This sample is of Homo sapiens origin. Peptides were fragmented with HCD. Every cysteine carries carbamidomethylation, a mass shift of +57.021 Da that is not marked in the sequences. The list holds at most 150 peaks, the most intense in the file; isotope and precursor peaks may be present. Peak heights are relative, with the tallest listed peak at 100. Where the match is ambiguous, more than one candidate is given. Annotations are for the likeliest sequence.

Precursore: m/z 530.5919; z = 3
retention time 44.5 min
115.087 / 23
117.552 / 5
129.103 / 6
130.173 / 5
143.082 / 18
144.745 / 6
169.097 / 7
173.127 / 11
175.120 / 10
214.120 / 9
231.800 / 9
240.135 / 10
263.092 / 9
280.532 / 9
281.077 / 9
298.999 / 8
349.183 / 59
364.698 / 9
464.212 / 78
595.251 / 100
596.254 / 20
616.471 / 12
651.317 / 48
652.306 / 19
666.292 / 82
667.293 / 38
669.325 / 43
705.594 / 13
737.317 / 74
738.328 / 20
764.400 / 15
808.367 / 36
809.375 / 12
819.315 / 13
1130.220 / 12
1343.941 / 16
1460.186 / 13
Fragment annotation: 115.087 is a(2); 143.082 is b(2); 169.097 is internal PA; 175.120 is y(1); 214.120 is internal AAA; 240.135 is internal PAA; 349.183 is y(3); 464.212 is y(4); 595.251 is y(5); 596.254 is y(5) isotope; 651.317 is b(8)-H2O; 666.292 is y(6); 667.293 is y(6) isotope; 669.325 is b(8); 737.317 is y(7); 764.400 is b(9)-H2O; 808.367 is y(8); 809.375 is y(8) isotope
ID: AATADPAALAAAMDSSR
Probability correct: 99%
Modifications: none
Molecular formula: C64H108N20O25S
Precursor mass error: +1.5 ppm
Intensity explained: 77%
Cleavages seen: 9 of 16
Source protein: VPS35 endosomal protein-sorting factor-like (VPS35L, Q7Z3J2)
Protein positions: 83-99
Taxon: Homo sapiens
Measured neutral mass: 1588.754 Da
Residues the ladder does not order: T3-A8